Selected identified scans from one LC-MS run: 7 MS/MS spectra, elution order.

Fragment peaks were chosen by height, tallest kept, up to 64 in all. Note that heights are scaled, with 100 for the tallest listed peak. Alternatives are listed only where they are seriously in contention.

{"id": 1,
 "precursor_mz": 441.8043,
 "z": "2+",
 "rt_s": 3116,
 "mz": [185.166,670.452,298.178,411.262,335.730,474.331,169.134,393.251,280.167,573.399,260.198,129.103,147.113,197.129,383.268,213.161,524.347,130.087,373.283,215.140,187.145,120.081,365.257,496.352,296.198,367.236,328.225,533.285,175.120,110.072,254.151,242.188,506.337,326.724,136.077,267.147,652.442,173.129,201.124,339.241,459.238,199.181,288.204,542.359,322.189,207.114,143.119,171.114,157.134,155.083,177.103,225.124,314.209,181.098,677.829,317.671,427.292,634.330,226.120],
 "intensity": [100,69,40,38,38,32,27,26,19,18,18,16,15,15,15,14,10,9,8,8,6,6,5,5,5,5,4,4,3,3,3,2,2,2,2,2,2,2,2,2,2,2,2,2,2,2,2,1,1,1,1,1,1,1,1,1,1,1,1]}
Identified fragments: 129.10 is y1-H2O; 130.09 is y1-NH3; 147.11 is y1; 169.13 is internal PV-CO; 173.13 is internal VT-CO; 185.17 is a2; 187.15 is internal TI-CO; 197.13 is internal PV; 201.12 is internal VT; 213.16 is b2; 215.14 is internal TI; 242.19 is y2-H2O; 260.20 is y2; 280.17 is internal PVT-H2O; 296.20 is internal VTI-H2O; 298.18 is internal PVT; 314.21 is internal VTI; 326.72 is y6-H2O 2+; 328.23 is internal TII; 335.73 is y6 2+; 373.28 is y3; 383.27 is y7-H2O 2+; 411.26 is internal IPVT; 427.29 is internal VTII; 474.33 is y4; 524.35 is internal PVTII; 573.40 is y5; 652.44 is y6-H2O; 670.45 is y6
Interpretation: VIPVTIIK
How sure: 0.99
Chemical formula: C43H79N9O10
Share of listed intensity explained: 85%
Bonds covered: 6 of 7

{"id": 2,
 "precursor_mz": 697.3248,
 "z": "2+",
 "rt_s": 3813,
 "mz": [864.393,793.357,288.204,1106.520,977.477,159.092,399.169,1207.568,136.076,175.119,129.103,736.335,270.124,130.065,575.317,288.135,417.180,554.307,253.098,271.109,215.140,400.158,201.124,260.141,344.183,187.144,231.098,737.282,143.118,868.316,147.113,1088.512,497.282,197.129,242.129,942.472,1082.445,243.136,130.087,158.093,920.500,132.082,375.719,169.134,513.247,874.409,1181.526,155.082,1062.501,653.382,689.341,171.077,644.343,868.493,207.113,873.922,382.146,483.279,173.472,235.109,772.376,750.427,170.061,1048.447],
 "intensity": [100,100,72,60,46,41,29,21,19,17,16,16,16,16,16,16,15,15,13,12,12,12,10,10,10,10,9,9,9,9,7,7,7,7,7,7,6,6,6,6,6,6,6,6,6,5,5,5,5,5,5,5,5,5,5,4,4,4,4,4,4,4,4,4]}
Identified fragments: 158.09 is y1-NH3; 159.09 is W immonium; 175.12 is y1; 215.14 is internal EL-CO; 231.10 is internal TE; 243.14 is internal EL; 260.14 is a2; 270.12 is b2-H2O; 288.14 is b2; 288.20 is y2; 344.18 is internal TEL; 399.17 is b3-H2O; 417.18 is b3; 575.32 is y5; 736.34 is y6; 793.36 is y7; 864.39 is y8; 977.48 is y9; 1088.51 is y10-H2O; 1106.52 is y10; 1207.57 is y11
Interpretation: WTELAGC[+58.0055]TADLR
How sure: 0.99
Chemical formula: C59H92N16O21S
Share of listed intensity explained: 67%
Bonds covered: 9 of 11

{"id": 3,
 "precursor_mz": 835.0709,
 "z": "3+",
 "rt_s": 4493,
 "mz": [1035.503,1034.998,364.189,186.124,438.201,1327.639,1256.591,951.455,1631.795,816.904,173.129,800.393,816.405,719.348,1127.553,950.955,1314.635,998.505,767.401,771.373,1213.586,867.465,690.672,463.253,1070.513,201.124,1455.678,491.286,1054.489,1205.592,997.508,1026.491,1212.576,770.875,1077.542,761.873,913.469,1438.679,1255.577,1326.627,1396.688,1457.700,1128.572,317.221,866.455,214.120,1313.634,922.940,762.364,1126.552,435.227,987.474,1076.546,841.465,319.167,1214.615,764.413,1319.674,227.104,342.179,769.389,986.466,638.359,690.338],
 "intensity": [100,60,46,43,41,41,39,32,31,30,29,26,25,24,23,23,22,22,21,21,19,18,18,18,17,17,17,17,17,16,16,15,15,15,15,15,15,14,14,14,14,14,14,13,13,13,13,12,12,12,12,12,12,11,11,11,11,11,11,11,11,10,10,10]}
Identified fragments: 173.13 is a2; 201.12 is b2; 364.19 is b3; 435.23 is b4; 438.20 is internal PAGPD; 463.25 is y5; 800.39 is y8; 816.41 is y15 2+; 816.90 is y15 2+ isotope; 913.47 is y9; 950.96 is y18 2+; 951.46 is b10-H2O; 986.47 is y19 2+; 1026.49 is y20-NH3 2+; 1035.00 is y20 2+; 1035.50 is y20 2+ isotope; 1070.51 is y21 2+; 1076.55 is y10; 1077.54 is y10 isotope; 1205.59 is y11; 1631.80 is y15
Interpretation: SLYAPAGPDPESLEYIEAHGTGTK
How sure: 0.90
Chemical formula: C111H167N27O39
Share of listed intensity explained: 45%
Bonds covered: 11 of 23
Probable second peptide in the scan: NVQAEEMVEFSSGLK (2+, m/z 834.40): 214.12 is b2; 317.22 is y3; 342.18 is b3; 491.29 is y5; 767.40 is y7; 997.51 is y9; 1126.55 is y10; 1326.63 is y12

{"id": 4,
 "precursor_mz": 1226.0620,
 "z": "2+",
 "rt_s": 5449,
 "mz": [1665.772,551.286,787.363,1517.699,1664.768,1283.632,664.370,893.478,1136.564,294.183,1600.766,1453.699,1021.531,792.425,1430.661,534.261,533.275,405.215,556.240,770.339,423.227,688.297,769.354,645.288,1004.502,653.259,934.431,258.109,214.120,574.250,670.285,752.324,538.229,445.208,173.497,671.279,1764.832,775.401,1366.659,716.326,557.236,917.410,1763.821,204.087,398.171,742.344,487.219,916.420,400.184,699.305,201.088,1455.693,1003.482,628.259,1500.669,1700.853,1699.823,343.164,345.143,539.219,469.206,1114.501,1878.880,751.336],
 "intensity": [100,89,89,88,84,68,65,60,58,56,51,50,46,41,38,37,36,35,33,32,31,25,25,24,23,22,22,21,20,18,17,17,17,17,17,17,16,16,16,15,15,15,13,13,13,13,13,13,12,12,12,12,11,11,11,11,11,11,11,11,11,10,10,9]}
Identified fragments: 201.09 is internal AE; 214.12 is b3; 258.11 is internal QE; 294.18 is y2; 343.16 is b4; 345.14 is internal DQT; 400.18 is b5; 405.22 is y3-H2O; 423.23 is y3; 469.21 is b6-H2O; 487.22 is b6; 533.28 is y4-H2O; 534.26 is y4-NH3; 551.29 is y4; 556.24 is b7-H2O; 574.25 is b7; 664.37 is y5; 670.29 is b8-H2O; 688.30 is b8; 769.35 is b9-H2O; 770.34 is b9-NH3; 775.40 is y6-NH3; 787.36 is b9; 792.43 is y6; 893.48 is y7; 916.42 is b10-H2O; 917.41 is b10-NH3; 934.43 is b10; 1004.50 is y8-NH3; 1021.53 is y8; 1136.56 is y9; 1283.63 is y10; 1430.66 is y11; 1453.70 is y12-CH4SO; 1500.67 is y12-NH3; 1517.70 is y12; 1600.77 is y13-CH4SO; 1664.77 is y13; 1665.77 is y13 isotope
Interpretation: AAAEGSSNVFSM[+15.9949]FDQTQIQEFK
How sure: 0.99
Chemical formula: C106H159N27O38S
Share of listed intensity explained: 81%
Bonds covered: 18 of 21

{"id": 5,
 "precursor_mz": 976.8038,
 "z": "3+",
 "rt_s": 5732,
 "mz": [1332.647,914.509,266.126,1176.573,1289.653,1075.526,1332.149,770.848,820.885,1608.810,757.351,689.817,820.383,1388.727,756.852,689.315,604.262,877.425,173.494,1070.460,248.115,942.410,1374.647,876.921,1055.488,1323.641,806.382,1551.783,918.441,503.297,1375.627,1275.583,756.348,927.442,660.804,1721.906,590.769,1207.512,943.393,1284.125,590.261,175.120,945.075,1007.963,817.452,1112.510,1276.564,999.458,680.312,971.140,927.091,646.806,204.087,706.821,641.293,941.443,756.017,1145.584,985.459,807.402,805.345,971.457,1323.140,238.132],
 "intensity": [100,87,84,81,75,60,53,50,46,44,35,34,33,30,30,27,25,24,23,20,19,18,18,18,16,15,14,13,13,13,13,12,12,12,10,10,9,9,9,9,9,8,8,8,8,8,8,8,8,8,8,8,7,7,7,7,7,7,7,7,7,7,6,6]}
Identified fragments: 175.12 is y1; 238.13 is a3; 248.12 is b3-H2O; 266.13 is b3; 503.30 is y5; 604.26 is b10 2+; 641.29 is b6; 660.80 is b11 2+; 680.31 is b12-H2O 2+; 689.32 is b12 2+; 689.82 is b12 2+ isotope; 770.85 is b13 2+; 817.45 is y8; 820.38 is b14 2+; 820.89 is b14 2+ isotope; 876.92 is b15 2+; 877.43 is b15 2+ isotope; 914.51 is y9; 918.44 is b16-H2O 2+; 927.44 is b16 2+; 971.14 is parent-NH3 3+; 1007.96 is b17 2+; 1070.46 is b9; 1075.53 is y10; 1176.57 is y11; 1207.51 is b10; 1289.65 is y12; 1323.14 is y23-H2O 2+; 1323.64 is y23-NH3 2+; 1332.15 is y23 2+; 1332.65 is y23 2+ isotope; 1388.73 is y13; 1551.78 is y14; 1608.81 is y15; 1721.91 is y16
Interpretation: AGHPFMWNEHLGYVLTC[+58.0055]PSNLGTGLR
How sure: 0.99
Chemical formula: C131H194N36O37S2
Share of listed intensity explained: 76%
Bonds covered: 14 of 25

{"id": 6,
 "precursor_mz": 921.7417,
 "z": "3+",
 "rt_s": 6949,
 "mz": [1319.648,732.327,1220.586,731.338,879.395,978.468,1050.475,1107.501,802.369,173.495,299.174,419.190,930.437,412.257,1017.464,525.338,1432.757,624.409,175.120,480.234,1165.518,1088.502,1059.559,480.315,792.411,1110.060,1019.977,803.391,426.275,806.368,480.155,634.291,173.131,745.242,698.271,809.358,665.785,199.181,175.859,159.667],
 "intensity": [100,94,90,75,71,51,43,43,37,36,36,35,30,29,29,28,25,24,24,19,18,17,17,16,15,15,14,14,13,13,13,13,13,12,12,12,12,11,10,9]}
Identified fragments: 175.12 is y1; 419.19 is y3; 634.29 is y5; 731.34 is y6; 732.33 is y13 2+; 802.37 is y7; 930.44 is y8; 1017.46 is y9; 1088.50 is y10
Interpretation: FGQDFSTFLEAGVEM[+15.9949]ASQAPSQEDR
How sure: 0.90
Chemical formula: C118H175N31O44S
Share of listed intensity explained: 30%
Bonds covered: 9 of 24

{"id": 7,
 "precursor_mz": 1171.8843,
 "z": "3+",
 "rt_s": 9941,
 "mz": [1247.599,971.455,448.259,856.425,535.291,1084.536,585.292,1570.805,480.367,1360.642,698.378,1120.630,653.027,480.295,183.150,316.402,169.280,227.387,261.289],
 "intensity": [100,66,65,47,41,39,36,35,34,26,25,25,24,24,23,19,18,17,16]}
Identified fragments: 448.26 is y4; 535.29 is y5; 585.29 is b5; 698.38 is b6; 856.43 is y8; 971.46 is y9; 1084.54 is y10; 1247.60 is y11
Interpretation: IEDNLITFVC[+58.0055]ETATSSC[+58.0055]PLIYLDGYTSPGFK
How sure: 0.90
Chemical formula: C157H237N33O54S2
Share of listed intensity explained: 62%
Bonds covered: 8 of 30
Taxon: Sus scrofa

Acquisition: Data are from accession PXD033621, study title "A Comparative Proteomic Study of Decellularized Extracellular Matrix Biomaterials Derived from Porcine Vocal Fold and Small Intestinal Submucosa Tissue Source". The sample originates from Sus scrofa. For digestion, trypsin was used. Acquisition was done on Orbitrap Fusion.